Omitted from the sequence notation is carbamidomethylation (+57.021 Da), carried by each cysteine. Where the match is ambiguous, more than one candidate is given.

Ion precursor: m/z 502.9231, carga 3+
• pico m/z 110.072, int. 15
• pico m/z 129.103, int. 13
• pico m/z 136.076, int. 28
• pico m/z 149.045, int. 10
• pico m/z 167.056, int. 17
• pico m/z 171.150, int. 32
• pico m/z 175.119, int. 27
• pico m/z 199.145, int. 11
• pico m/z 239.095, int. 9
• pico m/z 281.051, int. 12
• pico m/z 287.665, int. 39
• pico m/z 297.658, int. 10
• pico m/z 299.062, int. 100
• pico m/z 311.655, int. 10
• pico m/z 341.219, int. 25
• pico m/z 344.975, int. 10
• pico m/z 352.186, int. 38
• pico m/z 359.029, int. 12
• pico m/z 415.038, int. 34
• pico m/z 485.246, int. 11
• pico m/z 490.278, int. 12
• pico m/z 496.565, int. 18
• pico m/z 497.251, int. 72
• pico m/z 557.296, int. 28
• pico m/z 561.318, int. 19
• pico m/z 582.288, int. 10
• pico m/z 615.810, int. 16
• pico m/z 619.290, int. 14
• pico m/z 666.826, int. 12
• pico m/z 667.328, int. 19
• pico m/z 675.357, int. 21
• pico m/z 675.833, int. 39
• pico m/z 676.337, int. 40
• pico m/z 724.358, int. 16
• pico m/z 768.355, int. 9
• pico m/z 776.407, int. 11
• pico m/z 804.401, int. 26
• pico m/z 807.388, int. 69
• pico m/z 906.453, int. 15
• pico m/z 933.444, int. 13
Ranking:
#1 RLYGANEEGWRR	99%
Elemental formula: C65H99N23O19; Monoisotopic mass: 1505.7488 Da; Error: -0.9 ppm; Protein match: Cathepsin L2 (CTSV, O60911); Location: 38-49; Order not fixed by the main ion series: Y3-G4, G9-R11
Marked peaks: 136.076 (immonium Y), 175.119 (y1), 287.665 (y4^2), 352.186 (y5^2), 490.278 (b4), 497.251 (prec-17^3), 557.296 (y4-17), 561.318 (b5), 619.290 (y10^2), 666.826 (b11^2), 675.357 (b6), 675.833 (y11^2), 676.337 (y11^2 isotope), 776.407 (a7), 804.401 (b7), 933.444 (b8)

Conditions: Source species: Homo sapiens. Protease used: trypsin. Precursor fragmentation: HCD.